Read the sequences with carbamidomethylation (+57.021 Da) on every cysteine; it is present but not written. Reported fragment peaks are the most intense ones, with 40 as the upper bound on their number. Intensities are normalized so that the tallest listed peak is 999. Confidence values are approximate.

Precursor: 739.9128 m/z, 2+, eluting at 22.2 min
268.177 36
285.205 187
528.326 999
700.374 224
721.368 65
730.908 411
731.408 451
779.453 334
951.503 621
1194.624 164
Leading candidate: KRPGKPDGDKPAGR, 60%
Neutral mass: 1477.811 Da
Peaks accounted for:
y5	528.326
y7	700.374
y12	1194.624
b2	285.205
b7	779.453
b9	951.503
b2-NH3	268.177
precursor-H2O++	730.908
precursor-NH3++	731.408

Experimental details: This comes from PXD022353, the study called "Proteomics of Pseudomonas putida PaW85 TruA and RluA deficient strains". This one is from Pseudomonas putida KT2440. Digestion of the proteins employed trypsin. Measured on LTQ Orbitrap XL.